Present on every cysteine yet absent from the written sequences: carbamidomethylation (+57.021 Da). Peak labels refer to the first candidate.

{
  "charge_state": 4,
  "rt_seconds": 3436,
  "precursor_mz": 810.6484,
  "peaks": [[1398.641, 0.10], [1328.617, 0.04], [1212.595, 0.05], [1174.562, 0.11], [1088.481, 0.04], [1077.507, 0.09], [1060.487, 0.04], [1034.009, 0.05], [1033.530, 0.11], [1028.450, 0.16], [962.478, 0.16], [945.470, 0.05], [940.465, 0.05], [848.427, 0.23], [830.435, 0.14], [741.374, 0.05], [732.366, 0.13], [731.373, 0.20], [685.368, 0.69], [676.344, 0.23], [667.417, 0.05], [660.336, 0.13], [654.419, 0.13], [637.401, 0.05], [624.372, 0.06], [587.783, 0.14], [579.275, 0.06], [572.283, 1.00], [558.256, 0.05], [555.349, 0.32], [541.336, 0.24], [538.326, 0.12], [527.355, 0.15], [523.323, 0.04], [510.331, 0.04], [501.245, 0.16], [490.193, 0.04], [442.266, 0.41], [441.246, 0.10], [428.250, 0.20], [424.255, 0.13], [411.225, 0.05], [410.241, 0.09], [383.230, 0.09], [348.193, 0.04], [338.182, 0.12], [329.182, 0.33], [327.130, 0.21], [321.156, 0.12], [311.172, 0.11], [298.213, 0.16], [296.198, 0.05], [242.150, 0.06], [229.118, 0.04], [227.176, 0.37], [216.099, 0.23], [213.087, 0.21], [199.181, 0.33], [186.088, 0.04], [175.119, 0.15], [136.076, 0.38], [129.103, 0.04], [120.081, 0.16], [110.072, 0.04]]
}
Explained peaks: 175.119 is y1, 338.182 is y2, 501.245 is y3, 572.283 is y4, 685.368 is y5, 848.427 is y6, 962.478 is y7, 1077.507 is y8, 1174.562 is y9, 587.783 is y9++, 227.176 is b2, 298.213 is b3, 667.417 is b7, 1033.530 is b21++, 321.156 is y2-NH3, 1060.487 is y8-NH3, 579.275 is y9-NH3++, 1398.641 is y25-H2O++, 199.181 is a2, 186.088 is internal GQ, 213.087 is internal DP, 242.150 is internal QL, 327.130 is internal PDN, 348.193 is internal YIA, 490.193 is internal PDNY, 110.072 is H immonium, 120.081 is F immonium, 136.076 is Y immonium
Peptide call: LLAAGQLADALSQ[Deamidated]FHAAVDGDPDNYIAYYR
Confidence in the match: tentative
Alternative assignments: LLAAGQLADALSQFHAAVDGDPDNYIAYYR as its M+1 isotope [doubtful]; LLAAGQ[Deamidated]LADALSQFHAAVDGDPDNYIAYYR [doubtful]
Protein: DnaJ homolog subfamily C member 3 (DNAJC3, Q13217)
Position in protein: 47-76
Taxon: Homo sapiens

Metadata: The biological material was derived from Homo sapiens. The digesting enzyme was trypsin. Fragmentation method: HCD.